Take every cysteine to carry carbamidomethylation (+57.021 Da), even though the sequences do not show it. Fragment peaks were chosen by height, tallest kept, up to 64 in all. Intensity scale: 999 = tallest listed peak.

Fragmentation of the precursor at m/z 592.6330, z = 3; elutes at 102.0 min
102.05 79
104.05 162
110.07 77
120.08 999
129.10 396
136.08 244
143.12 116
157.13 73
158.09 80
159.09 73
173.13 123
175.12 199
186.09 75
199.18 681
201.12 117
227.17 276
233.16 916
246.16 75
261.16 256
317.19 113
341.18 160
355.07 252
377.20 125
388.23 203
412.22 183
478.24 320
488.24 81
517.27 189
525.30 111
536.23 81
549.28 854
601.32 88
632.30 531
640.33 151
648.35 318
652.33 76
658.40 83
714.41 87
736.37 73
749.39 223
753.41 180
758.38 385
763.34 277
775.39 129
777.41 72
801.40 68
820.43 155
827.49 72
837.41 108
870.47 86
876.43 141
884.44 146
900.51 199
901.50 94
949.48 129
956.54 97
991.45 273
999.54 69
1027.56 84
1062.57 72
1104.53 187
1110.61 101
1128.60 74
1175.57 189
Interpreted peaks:
mz,ion
175.12,y1+ +R
246.16,y2+ +A
317.19,y3+ +A
388.23,y4+ +A
517.27,y5+ +E
632.30,y6+ +D
763.34,y7+ +M
876.43,y8+ +L
991.45,y9+ +D
1104.53,y10+ +I
1175.57,y11+ +A
652.33,y12++ +K
758.38,y14++ +PD
261.16,b2+ +FL
801.40,b15++
158.09,y1-NH3+
233.16,a2+
341.18,int. PDK
412.22,int. PDKA
525.30,int. PDKAI
640.33,int. PDKAID
102.05,imm(E)
104.05,imm(M)
120.08,imm(F)
Sequence: FLPDKAIDLMDEAAAR
P(correct): 90%
Modifications: none; Calculated monoisotopic mass: 1774.8924 Da; Mass error: -8.5 ppm; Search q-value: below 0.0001
Likely also present: LITEKEIEATVATMAR/3 at m/z 592.66, with b2+ 227.17, y3+ 377.20, y4+ 478.24, y5+ 549.28, y6+ 648.35, y7+ 749.39, y8+ 820.43, b7+ 827.49, y9+ 949.48, b9+ 1027.56

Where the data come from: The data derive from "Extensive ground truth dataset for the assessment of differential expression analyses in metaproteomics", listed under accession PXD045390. Proteins were proteolysed with trypsin. Acquisition: HCD on Orbitrap Exploris 480.